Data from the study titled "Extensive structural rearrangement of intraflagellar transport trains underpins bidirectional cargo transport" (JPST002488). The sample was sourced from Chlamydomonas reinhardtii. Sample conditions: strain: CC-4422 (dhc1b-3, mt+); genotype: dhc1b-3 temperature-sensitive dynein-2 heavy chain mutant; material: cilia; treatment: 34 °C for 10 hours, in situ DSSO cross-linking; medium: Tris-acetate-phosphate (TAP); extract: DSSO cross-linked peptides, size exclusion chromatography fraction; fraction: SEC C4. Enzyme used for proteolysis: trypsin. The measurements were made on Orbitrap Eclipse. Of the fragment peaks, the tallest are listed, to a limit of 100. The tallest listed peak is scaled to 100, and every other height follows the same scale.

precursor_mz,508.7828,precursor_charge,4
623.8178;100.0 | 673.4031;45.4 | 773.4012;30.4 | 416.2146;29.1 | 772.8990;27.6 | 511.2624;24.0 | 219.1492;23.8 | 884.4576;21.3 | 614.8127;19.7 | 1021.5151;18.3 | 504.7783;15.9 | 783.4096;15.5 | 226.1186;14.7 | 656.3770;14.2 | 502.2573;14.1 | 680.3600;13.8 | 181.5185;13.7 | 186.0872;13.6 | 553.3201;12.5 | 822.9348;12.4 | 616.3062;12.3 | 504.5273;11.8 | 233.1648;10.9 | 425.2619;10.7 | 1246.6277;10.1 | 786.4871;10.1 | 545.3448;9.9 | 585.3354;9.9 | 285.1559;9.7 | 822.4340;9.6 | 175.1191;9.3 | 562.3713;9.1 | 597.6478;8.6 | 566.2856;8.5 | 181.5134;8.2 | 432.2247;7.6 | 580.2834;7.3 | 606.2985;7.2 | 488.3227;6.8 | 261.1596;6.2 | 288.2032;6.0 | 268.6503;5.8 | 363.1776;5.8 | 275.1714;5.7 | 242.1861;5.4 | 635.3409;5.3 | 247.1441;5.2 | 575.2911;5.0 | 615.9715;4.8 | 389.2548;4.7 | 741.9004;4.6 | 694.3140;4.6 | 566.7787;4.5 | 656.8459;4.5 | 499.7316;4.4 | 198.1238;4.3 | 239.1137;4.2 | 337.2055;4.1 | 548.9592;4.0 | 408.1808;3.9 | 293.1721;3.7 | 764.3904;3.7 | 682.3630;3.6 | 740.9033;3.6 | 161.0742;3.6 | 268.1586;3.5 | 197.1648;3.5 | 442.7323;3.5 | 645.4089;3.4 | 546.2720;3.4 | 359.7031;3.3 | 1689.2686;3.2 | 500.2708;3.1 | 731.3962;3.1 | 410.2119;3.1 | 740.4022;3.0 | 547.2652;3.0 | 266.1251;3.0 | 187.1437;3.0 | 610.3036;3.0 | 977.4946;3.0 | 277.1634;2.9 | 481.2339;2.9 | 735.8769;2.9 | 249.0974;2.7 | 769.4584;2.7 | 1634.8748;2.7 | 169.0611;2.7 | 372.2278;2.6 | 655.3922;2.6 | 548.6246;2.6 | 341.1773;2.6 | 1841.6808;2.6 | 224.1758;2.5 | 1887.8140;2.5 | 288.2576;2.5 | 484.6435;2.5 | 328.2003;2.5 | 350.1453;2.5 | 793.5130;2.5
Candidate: KLFVGQIPQHTTEQHIR, probability 0.99
Mods: none; Precursor error: +0.3 ppm; Matched intensity: 81%; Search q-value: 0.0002
Fragment matches: 623.82 y10^2+; 673.40 b6; 773.40 y13^2+ M+1; 416.21 y10^3+; 772.90 y13^2+; 511.26 y8^2+; 219.15 internal FV-28; 884.46 y7; 614.81 y10-18^2+; 1021.52 y8; 504.78 p-17^4+ M+1; 783.41 y6; 226.12 internal PQ; 656.38 b6-17; 502.26 y8-18^2+; 680.36 y11^2+; 186.09 internal GQ; 553.32 y4; 822.93 y14^2+ M+1; 504.53 p-17^4+; 233.16 internal LF-28; 425.26 y3; 1246.63 y10; 786.49 b7; 545.34 b5; 285.16 internal VGQ; 822.43 y14^2+; 175.12 y1; 597.65 y15^3+; 566.29 y9-18^2+; 432.22 internal FVGQ; 488.32 b4; 261.16 internal LF; 288.20 y2; 268.65 y4-17^2+; 363.18 internal PQH; 242.19 b2; 635.34 y16^3+; 247.14 internal FV; 575.29 y9^2+; 389.25 b3; 694.31 internal PQHTTE; 566.78 y9-17^2+; 198.12 internal PQ-28; 239.11 internal HT; 337.21 b6^2+; 548.96 y14^3+ M+1; 764.39 y13-17^2+; 682.36 y5; 740.90 b13^2+ M+1; 442.73 y7^2+; 645.41 a6; 731.40 b13-18^2+; 740.40 b13^2+; 266.13 internal QH; 277.16 y4^2+; 735.88 y12-17^2+; 769.46 b7-17; 372.23 b3-17; 655.39 b6-18; 548.62 y14^3+; 341.18 y8^3+; 224.18 b2-18; 328.20 b6-18^2+